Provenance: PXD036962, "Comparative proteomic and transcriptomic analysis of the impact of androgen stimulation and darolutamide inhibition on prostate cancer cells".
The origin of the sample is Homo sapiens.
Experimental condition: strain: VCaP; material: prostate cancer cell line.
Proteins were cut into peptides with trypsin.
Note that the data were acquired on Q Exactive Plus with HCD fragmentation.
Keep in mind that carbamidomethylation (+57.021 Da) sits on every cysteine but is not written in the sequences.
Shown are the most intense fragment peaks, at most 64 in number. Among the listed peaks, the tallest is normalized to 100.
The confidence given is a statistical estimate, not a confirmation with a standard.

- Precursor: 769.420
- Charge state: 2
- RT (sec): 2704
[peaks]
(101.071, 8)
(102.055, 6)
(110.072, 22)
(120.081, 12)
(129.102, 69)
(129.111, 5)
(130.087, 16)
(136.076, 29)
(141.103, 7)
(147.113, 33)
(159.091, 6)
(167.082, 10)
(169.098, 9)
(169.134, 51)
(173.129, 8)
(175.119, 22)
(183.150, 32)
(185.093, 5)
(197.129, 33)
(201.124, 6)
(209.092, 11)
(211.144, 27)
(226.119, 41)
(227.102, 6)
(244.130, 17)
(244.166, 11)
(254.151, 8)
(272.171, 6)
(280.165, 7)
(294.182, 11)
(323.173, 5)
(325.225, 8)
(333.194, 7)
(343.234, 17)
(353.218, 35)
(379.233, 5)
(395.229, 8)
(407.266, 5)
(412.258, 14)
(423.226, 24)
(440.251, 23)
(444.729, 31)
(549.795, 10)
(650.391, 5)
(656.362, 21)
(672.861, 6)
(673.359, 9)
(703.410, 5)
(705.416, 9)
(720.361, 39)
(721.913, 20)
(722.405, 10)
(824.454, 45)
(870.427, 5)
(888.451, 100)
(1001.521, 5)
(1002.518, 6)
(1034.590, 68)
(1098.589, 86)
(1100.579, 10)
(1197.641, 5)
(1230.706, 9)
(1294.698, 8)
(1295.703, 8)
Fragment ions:
147.113  y(1)+
720.361  y(6)+
888.451  y(8)+
444.729  y(8)++
1098.589  y(10)+
549.795  y(10)++
1294.698  y(12)+
244.130  b(2)+
440.251  b(4)+
650.391  b(6)+
129.102  y(1)-H2O+
130.087  y(1)-NH3+
656.362  y(6)-CH4SO+
824.454  y(8)-CH4SO+
1034.590  y(10)-CH4SO+
1230.706  y(12)-CH4SO+
226.119  b(2)-H2O+
227.102  b(2)-NH3+
323.173  b(3)-H2O+
423.226  b(4)-NH3+
412.258  a(4)+
294.182  int PVP
325.225  int KPV
379.233  int PLPA
407.266  int PVPL
102.055  E immonium
1295.703  y(12)+ isotope
Interpretation: DKPVPLPAPEM[Oxidation]TVK
ID confidence: 0.99
PTMs: oxidation on M11; Molecular formula: C69H116N16O21S; Share of listed intensity explained: 59%; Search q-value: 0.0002; Protein: Bromodomain-containing protein 8 (BRD8, Q9H0E9); Organism: Homo sapiens